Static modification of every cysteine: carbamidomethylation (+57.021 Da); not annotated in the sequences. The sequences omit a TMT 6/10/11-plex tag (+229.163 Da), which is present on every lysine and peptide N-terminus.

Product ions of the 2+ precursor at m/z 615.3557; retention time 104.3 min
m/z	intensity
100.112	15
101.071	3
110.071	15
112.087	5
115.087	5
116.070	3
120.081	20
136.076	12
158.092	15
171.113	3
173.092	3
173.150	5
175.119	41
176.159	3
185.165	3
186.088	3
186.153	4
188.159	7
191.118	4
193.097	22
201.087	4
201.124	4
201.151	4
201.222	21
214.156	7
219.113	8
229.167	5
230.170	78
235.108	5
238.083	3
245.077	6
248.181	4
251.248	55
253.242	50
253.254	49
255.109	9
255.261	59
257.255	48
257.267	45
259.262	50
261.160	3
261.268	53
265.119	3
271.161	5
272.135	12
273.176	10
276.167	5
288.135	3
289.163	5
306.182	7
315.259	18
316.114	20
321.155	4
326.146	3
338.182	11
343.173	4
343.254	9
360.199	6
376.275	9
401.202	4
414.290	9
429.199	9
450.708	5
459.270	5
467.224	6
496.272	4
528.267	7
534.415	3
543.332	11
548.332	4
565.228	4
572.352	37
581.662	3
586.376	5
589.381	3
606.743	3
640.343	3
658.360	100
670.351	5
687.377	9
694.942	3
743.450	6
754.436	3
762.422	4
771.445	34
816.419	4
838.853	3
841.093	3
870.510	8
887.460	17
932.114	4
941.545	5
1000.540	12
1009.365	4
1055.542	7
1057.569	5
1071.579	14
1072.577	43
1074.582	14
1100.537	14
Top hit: LAEDLVANR (near certain, 99%)
Modifications: only the fixed ones
Molecular formula: C50[13C]4H93N14[15N]O17
Calculated mass: 1228.6978 Da
Explained intensity: 35%
Bond coverage: 8 of 8
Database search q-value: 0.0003
From protein: Transmembrane anterior posterior transformation protein (MGAL_10B029338, A0A8B6EDP8)
Organism: Mytilus galloprovincialis
Ion assignments:
ion	m/z
y1	175.119
y2	289.163
y3	360.199
y4	459.270
y5	572.352
y6	687.377
y7	816.419
y8	887.460
b1	343.254
b2	414.290
b3	543.332
b4	658.360
b5	771.445
b6	870.510
b7	941.545
y1-17	158.092
y2-17	272.135
y3-17	343.173
y6-17	670.351
b4-18	640.343
a1	315.259
a5	743.450
internal AED	316.114
internal AEDL	429.199
imm R-17	112.087
cleaved tag	230.170

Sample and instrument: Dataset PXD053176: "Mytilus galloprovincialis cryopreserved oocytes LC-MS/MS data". Source organism: Mytilus galloprovincialis. Sample details: material: oocytes; multiplexed conditions: seawater control, DMSO 1.5 M, ethylene glycol 1.5 M, each cryoprotectant with flash freezing or monitored slow freezing; fraction: 3. Protease used: trypsin. Measured on LTQ Orbitrap Elite.